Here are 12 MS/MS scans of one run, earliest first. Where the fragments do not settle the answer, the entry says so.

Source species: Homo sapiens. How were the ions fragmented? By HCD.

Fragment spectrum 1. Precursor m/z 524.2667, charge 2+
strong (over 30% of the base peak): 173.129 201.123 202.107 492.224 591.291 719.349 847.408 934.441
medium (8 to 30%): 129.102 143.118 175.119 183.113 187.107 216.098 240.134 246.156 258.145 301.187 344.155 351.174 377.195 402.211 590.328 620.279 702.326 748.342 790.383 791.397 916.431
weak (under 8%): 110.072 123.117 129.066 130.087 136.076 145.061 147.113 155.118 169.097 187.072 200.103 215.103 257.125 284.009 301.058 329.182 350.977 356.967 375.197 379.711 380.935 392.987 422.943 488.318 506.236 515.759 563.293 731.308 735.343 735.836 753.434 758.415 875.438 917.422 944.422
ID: LSGAQVDMAR
Assignment confidence: 0.99
Theoretical neutral mass: 1046.5179 Da; Error: +0.9 ppm; Cleavages seen: 9 of 9; Protein's organism: Homo sapiens; Neutral mass: 1046.519 Da
Labelled peaks:
ion	m/z
y_1	175.119
y_2	246.156
y_3	377.195
y_4	492.224
y_5	591.291
y_6	719.349
y_7	790.383
y_8	847.408
y_9	934.441
b_2	201.123
b_3	258.145
b_4	329.182
y_6-NH3	702.326
y_6-H2O²⁺	351.174
y_9-H2O	916.431
y_9-NH3	917.422
b_2-H2O	183.113
b_3-H2O	240.134
a_2	173.129
a_4	301.187
internal-GA	129.066
internal-SG	145.061
internal-VD-CO	187.107
internal-AQ	200.103
internal-VD	215.103
internal-SGA	216.098
internal-GAQ	257.125
internal-SGAQ	344.155

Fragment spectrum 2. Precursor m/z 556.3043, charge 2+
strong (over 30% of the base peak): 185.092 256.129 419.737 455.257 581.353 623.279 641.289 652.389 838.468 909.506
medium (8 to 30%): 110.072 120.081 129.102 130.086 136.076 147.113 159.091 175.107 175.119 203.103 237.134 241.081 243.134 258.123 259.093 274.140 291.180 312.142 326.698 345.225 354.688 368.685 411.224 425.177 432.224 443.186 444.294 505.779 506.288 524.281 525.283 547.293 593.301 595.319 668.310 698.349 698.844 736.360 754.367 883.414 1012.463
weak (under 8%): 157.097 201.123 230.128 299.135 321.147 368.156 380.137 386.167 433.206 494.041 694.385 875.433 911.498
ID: TTAWAHVAVR
Assignment confidence: 0.99
Theoretical neutral mass: 1110.5934 Da; Error: +0.6 ppm; Cleavages seen: 8 of 9; Protein's organism: Homo sapiens; Neutral mass: 1110.594 Da
Labelled peaks:
ion	m/z
y_1	175.119
y_3	345.225
y_4	444.294
y_5	581.353
y_5²⁺	291.180
y_6	652.389
y_6²⁺	326.698
y_7	838.468
y_7²⁺	419.737
y_8	909.506
y_8²⁺	455.257
y_9²⁺	505.779
b_2	203.103
b_3	274.140
b_6	668.310
y_7-NH3²⁺	411.224
b_2-H2O	185.092
b_3-H2O	256.129
a_2	175.107
precursor-H2O²⁺	547.293
internal-AW-CO	230.128
internal-HV	237.134
internal-AW	258.123
H immonium	110.072
W immonium	159.091

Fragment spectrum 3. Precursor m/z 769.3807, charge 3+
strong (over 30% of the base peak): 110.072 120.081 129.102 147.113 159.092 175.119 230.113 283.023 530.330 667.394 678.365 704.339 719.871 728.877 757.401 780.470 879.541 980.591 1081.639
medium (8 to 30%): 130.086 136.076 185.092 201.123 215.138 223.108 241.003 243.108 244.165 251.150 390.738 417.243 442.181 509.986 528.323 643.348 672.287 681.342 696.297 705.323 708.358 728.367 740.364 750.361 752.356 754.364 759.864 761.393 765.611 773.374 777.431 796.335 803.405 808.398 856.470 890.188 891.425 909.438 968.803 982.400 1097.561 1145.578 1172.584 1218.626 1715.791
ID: SGADQHEAWNQTTVIHLQAAK as its M+1 isotope
Assignment confidence: 0.55
Alternative assignments: SGADQHEAWN[Deamidated]QTTVIHLQAAK (0.20); SGADQHEAWNQ[Deamidated]TTVIHLQAAK (0.15)
Protein's organism: Homo sapiens; Neutral mass: 2305.120 Da (M+1 peak)
Labelled peaks (top candidate):
ion	m/z
y_1	147.113
y_4	417.243
y_5	530.330
y_6	667.394
y_7	780.470
y_7²⁺	390.738
y_8	879.541
y_9	980.591
y_10	1081.639
b_8	796.335
b_9	982.400
y_1-H2O	129.102
y_1-NH3	130.086
y_2-NH3	201.123
H immonium	110.072
W immonium	159.092

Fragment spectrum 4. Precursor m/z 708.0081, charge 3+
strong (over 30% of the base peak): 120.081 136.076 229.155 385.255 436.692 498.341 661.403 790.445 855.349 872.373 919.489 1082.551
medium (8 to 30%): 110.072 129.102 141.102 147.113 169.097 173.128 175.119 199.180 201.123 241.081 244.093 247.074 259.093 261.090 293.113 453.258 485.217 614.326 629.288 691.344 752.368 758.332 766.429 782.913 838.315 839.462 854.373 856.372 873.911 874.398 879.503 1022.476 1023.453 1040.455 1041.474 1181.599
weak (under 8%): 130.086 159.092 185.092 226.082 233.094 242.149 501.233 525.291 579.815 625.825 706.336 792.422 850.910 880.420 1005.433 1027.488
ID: SPTNTQENPAYEEYIRPL
Assignment confidence: 0.99
Theoretical neutral mass: 2121.0015 Da; Error: +0.5 ppm; Cleavages seen: 12 of 17; Protein's organism: Homo sapiens; Neutral mass: 2121.002 Da
Labelled peaks:
ion	m/z
y_2	229.155
y_3	385.255
y_4	498.341
y_5	661.403
y_6	790.445
y_7	919.489
y_8	1082.551
y_10²⁺	625.825
b_2	185.092
b_5	501.233
b_6	629.288
b_7	758.332
b_8	872.373
b_10	1040.455
b_8-NH3	855.349
internal-PA-CO	141.102
internal-PA	169.097
internal-EN-H2O	226.082
internal-EE-H2O	241.081
internal-EN	244.093
internal-EE	259.093
internal-YE	293.113
Y immonium	136.076

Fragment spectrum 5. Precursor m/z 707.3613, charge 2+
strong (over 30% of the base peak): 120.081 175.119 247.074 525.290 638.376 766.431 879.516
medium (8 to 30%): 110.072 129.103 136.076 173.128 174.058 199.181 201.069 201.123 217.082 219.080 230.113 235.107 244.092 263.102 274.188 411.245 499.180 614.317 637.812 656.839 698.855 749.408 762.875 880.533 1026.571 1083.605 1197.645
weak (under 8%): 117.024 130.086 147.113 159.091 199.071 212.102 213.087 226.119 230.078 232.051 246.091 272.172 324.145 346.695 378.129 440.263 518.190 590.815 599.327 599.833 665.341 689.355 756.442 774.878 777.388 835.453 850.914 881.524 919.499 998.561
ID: TDNGFLQLNHVR
Assignment confidence: 0.90
Theoretical neutral mass: 1412.7161 Da; Error: -5.7 ppm; Cleavages seen: 10 of 11; Protein's organism: Homo sapiens; Neutral mass: 1412.708 Da
Labelled peaks:
ion	m/z
y_1	175.119
y_2	274.188
y_3	411.245
y_4	525.290
y_5	638.376
y_6	766.431
y_7	879.516
y_7²⁺	440.263
y_9	1083.605
y_10	1197.645
y_10²⁺	599.327
y_11²⁺	656.839
b_2	217.082
y_6-NH3	749.408
y_10-NH3²⁺	590.815
b_2-H2O	199.071
b_5-NH3	518.190
precursor-NH3²⁺	698.855
internal-DN	230.078
H immonium	110.072
F immonium	120.081
y_10²⁺ 13C	599.833

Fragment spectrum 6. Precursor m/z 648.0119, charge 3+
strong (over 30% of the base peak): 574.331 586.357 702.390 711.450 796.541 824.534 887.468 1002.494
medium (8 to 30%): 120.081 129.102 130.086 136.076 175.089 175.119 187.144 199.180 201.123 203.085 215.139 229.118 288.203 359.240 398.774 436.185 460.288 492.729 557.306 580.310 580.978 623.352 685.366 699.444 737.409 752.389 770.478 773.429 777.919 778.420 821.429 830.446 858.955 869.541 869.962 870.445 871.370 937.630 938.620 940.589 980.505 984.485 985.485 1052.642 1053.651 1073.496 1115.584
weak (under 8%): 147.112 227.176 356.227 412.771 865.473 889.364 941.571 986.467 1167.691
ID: VERLTN[Deamidated]ILDGGAQNTALR
Assignment confidence: 0.75
Alternative assignments: VERLTNILDGGAQNTALR as its M+1 isotope (0.10)
Either deamidation, or the instrument picked a heavier isotope.
Protein's organism: Homo sapiens; Neutral mass: 1941.014 Da
Labelled peaks (top candidate):
ion	m/z
y_1	175.119
y_2	288.203
y_3	359.240
y_4	460.288
y_5	574.331
y_6	702.390
y_7	773.429
y_8	830.446
y_9	887.468
y_10	1002.494
y_11	1115.584
b_2	229.118
y_5-NH3	557.306
y_6-NH3	685.366
y_9-NH3	870.445
y_10-H2O	984.485
a_2	201.123
y_10-H2O 13C	985.485

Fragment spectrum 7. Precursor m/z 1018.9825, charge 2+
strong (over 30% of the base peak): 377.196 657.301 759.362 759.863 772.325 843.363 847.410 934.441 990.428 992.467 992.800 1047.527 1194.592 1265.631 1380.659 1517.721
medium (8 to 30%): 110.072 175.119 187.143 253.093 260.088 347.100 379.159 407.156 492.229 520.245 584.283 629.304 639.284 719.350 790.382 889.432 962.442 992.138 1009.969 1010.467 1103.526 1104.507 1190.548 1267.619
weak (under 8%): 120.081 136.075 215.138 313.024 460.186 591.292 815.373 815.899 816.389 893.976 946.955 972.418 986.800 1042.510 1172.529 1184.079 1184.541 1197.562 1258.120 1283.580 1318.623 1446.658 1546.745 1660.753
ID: SGDFLHDAFLSGAQVDMAR
Assignment confidence: 0.99
Theoretical neutral mass: 2035.9422 Da; Error: +4.1 ppm; Cleavages seen: 16 of 18; Protein's organism: Homo sapiens; Neutral mass: 2035.950 Da
Labelled peaks:
ion	m/z
y_1	175.119
y_3	377.196
y_4	492.229
y_5	591.292
y_6	719.350
y_7	790.382
y_8	847.410
y_9	934.441
y_10	1047.527
y_11	1194.592
y_12	1265.631
y_13	1380.659
y_14	1517.721
y_14²⁺	759.362
y_15²⁺	815.899
y_16²⁺	889.432
y_17²⁺	946.955
b_3	260.088
b_4	407.156
b_5	520.245
b_6	657.301
b_7	772.325
b_8	843.363
b_9	990.428
b_10	1103.526
b_11	1190.548
b_14	1446.658
b_16	1660.753
b_6-H2O	639.284
b_9-H2O	972.418
b_11-H2O	1172.529
a_4	379.159
a_6	629.304
a_8	815.373
a_9	962.442
precursor-H2O²⁺	1009.969
precursor-NH3²⁺	1010.467
internal-HD	253.093
H immonium	110.072
F immonium	120.081
y_14²⁺ 13C	759.863

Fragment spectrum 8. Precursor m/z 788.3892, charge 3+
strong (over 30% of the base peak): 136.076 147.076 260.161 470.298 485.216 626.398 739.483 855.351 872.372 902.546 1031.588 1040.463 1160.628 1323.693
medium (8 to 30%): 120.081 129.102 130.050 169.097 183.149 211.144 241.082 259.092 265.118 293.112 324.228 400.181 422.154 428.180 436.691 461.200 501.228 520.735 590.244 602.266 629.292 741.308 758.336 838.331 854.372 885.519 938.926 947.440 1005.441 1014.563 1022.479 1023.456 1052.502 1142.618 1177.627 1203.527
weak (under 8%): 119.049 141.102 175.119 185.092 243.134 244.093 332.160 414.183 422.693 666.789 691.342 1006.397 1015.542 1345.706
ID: SPTNTQENPAYEEYIRPLLQ
Assignment confidence: 0.95
Theoretical neutral mass: 2362.1441 Da; Error: +0.7 ppm; Cleavages seen: 15 of 19; Protein's organism: Homo sapiens; Neutral mass: 2362.146 Da
Labelled peaks:
ion	m/z
y_1	147.076
y_2	260.161
y_4	470.298
y_5	626.398
y_6	739.483
y_7	902.546
y_8	1031.588
y_9	1160.628
y_10	1323.693
b_2	185.092
b_4	400.181
b_5	501.228
b_6	629.292
b_7	758.336
b_8	872.372
b_10	1040.463
b_11	1203.527
b_16²⁺	947.440
b_18²⁺	1052.502
y_1-NH3	130.050
y_2-NH3	243.134
y_7-NH3	885.519
y_8-NH3	1014.563
y_9-H2O	1142.618
b_7-NH3	741.308
b_8-H2O	854.372
b_8-NH3	855.351
b_16-NH3²⁺	938.926
internal-PA-CO	141.102
internal-PA	169.097
internal-PL-CO	183.149
internal-PL	211.144
internal-EE-H2O	241.082
internal-EN	244.093
internal-EE	259.092
internal-YE-CO	265.118
internal-YE	293.112
internal-PLL	324.228
internal-PAY	332.160
internal-YEE	422.154
internal-PAYE	461.200
internal-PAYEE	590.244
Y immonium	136.076

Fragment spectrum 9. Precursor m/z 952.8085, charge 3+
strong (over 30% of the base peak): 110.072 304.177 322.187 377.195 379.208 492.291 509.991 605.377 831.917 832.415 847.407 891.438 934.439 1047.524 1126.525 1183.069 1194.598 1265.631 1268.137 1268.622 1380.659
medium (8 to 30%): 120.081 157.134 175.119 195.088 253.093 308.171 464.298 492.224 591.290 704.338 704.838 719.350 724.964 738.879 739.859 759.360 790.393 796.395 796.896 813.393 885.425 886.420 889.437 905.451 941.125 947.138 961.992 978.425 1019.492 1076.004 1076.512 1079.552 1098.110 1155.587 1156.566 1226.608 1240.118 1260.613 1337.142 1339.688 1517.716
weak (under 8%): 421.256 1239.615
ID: AIHGILTNSGDFLHDAFLSGAQVDMAR
Assignment confidence: 0.99
Theoretical neutral mass: 2855.4025 Da; Error: +0.4 ppm; Cleavages seen: 21 of 26; Protein's organism: Homo sapiens; Neutral mass: 2855.404 Da
Labelled peaks:
ion	m/z
y_1	175.119
y_3	377.195
y_4	492.224
y_5	591.290
y_6	719.350
y_7	790.393
y_8	847.407
y_9	934.439
y_10	1047.524
y_11	1194.598
y_12	1265.631
y_13	1380.659
y_14	1517.716
y_14²⁺	759.360
y_16²⁺	889.437
y_20²⁺	1076.004
y_21²⁺	1126.525
y_22²⁺	1183.069
y_23²⁺	1239.615
y_25³⁺	891.438
b_3	322.187
b_4	379.208
b_5	492.291
b_6	605.377
b_11	1079.552
b_12	1226.608
b_13	1339.688
b_14²⁺	738.879
b_15²⁺	796.395
b_16²⁺	831.917
b_17²⁺	905.451
b_18²⁺	961.992
b_3-H2O	304.177
a_2	157.134
a_5	464.298
precursor-NH3³⁺	947.138
internal-HG	195.088
internal-HD	253.093
internal-IHG	308.171
internal-IHGI	421.256
H immonium	110.072
F immonium	120.081
b_15²⁺ 13C	796.896
b_16²⁺ 13C	832.415
y_20²⁺ 13C	1076.512

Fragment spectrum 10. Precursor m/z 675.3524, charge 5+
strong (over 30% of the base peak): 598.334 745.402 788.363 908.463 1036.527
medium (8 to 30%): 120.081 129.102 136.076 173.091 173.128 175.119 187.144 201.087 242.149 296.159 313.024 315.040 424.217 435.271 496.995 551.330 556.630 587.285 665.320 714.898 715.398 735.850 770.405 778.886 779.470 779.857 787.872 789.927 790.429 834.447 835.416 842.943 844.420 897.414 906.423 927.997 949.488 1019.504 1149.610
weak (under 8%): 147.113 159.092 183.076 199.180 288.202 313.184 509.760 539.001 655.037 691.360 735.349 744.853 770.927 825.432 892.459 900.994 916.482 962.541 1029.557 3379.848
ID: RLLM[Oxidation]LYTRKFESTDPREALQYFYFLR
Assignment confidence: 0.90
Theoretical neutral mass: 3371.7489 Da; Error: -6.9 ppm; Cleavages seen: 8 of 25; Protein's organism: Homo sapiens; Neutral mass: 3371.726 Da
Labelled peaks:
ion	m/z
y_1	175.119
y_2	288.202
y_3	435.271
y_4	598.334
y_5	745.402
y_6	908.463
y_7	1036.527
y_8	1149.610
y_7-NH3	1019.504
F immonium	120.081
Y immonium	136.076

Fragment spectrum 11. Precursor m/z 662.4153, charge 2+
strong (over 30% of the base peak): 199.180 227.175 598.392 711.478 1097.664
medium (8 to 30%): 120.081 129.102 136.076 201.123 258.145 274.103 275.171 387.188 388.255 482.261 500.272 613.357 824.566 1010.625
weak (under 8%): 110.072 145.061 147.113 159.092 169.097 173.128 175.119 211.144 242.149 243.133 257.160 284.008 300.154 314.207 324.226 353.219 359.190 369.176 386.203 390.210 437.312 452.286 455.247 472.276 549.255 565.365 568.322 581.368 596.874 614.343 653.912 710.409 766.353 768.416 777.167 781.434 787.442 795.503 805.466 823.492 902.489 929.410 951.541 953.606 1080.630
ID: LLSGEILPILQK
Assignment confidence: 0.99
Theoretical neutral mass: 1322.8173 Da; Error: -1.0 ppm; Cleavages seen: 10 of 11; Protein's organism: Homo sapiens; Neutral mass: 1322.816 Da
Labelled peaks:
ion	m/z
y_1	147.113
y_2	275.171
y_3	388.255
y_5	598.392
y_6	711.478
y_7	824.566
y_8	953.606
y_9	1010.625
y_10	1097.664
b_2	227.175
b_3	314.207
b_5	500.272
b_6	613.357
b_8	823.492
y_1-H2O	129.102
y_2-H2O	257.160
y_2-NH3	258.145
y_5-NH3	581.368
y_10-NH3	1080.630
y_11-H2O²⁺	596.874
b_4-H2O	353.219
b_5-H2O	482.261
a_2	199.180
a_5	472.276
a_8	795.503
internal-SG	145.061
internal-LS-CO	173.128
internal-LS	201.123
internal-LP	211.144
internal-LQ	242.149
internal-EI	243.133
internal-SGE	274.103
internal-GEI	300.154
internal-ILP	324.226
internal-LSGE	387.188
internal-ILPI	437.312
internal-PILQ	452.286

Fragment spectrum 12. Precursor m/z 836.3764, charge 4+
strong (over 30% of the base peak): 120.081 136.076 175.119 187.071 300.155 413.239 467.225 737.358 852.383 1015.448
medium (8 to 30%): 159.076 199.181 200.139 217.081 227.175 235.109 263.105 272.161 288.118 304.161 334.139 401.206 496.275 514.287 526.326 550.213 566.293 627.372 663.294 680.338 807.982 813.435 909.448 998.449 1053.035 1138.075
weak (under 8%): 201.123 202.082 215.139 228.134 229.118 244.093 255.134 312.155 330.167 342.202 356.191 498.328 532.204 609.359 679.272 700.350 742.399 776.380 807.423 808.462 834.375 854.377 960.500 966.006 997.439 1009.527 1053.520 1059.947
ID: AILLTDAFDFTDQC[Carbamidomethyl]LN[Deamidated]SALGC[Carbamidomethyl]YDGNVYER
Assignment confidence: 0.50
Alternative assignments: AILLTDAFDFTDQ[Deamidated]C[Carbamidomethyl]LNSALGC[Carbamidomethyl]YDGNVYER (0.35); AILLTDAFDFTDQC[Carbamidomethyl]LNSALGC[Carbamidomethyl]YDGNVYER as its M+1 isotope (0.05)
Protein's organism: Homo sapiens; Neutral mass: 3341.476 Da
Labelled peaks (top candidate):
ion	m/z
y_1	175.119
y_2	304.161
y_3	467.225
y_4	566.293
y_5	680.338
y_6	737.358
y_7	852.383
y_8	1015.448
b_6	627.372
b_9	960.500
y_7-H2O	834.375
y_8-H2O	997.439
b_6-H2O	609.359
internal-SA	159.076
internal-DA	187.071
internal-IL-CO	199.181
internal-LN[Deamidated]-CO	201.123
internal-LT	215.139
internal-TD	217.081
internal-IL	227.175
internal-LN[Deamidated]	229.118
internal-FD-CO	235.109
internal-DQ	244.093
internal-FD	263.105
internal-SAL	272.161
internal-TDA	288.118
internal-LTD-H2O	312.155
internal-LTD	330.167
internal-DAF	334.139
internal-LTDA	401.206
F immonium	120.081
Y immonium	136.076